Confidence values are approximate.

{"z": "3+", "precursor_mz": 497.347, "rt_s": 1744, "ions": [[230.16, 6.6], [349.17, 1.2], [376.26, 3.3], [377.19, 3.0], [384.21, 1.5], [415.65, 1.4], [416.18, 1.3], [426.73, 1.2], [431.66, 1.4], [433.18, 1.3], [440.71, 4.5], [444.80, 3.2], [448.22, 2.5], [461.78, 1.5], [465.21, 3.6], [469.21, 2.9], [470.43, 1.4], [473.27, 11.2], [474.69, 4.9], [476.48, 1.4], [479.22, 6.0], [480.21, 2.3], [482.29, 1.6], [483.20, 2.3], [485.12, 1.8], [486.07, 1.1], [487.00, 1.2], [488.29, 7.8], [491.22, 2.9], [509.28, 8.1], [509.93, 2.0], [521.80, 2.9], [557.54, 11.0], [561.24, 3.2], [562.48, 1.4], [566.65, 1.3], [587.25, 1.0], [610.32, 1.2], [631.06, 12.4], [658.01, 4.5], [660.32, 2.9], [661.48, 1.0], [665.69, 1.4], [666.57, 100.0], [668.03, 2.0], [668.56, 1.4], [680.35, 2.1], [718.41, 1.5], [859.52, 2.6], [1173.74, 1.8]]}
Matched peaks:
y_1 376.26
b_2 448.22
y_4^2+ 465.21
y_2 473.27
b_5^2+ 509.28
y_5^2+ 521.80
y_6^2+ 557.54
b_3 561.24
b_4 660.32
b_4 13C 661.48
Best hit: (+229.16)-FALVK(+229.16)PK(+229.16)
Posterior probability: 0.99
Modified residues: a TMT 6/10/11-plex tag on the N-terminus, a TMT 6/10/11-plex tag on K5 and a TMT 6/10/11-plex tag on K7 | Formula: C64[13C]12H127N12[15N]3O14 | Calculated monoisotopic mass: 1489.0001 Da | Matched intensity: 20% | Backbone bonds with an ion: 6 of 6 | Organism: Escherichia coli | Precursor neutral mass: 1489.019 Da

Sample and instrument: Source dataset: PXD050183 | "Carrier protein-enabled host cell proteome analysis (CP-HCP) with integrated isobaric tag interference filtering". Sample organism: Escherichia coli. Sample details: strain: DH5-alpha; material: cell lysate digest; medium: LB broth. The protein sample was treated with trypsin for digestion. Instrument: Orbitrap Fusion; fragmentation: CID. Fragments were measured at unit resolution, so match them within 0.5 m/z.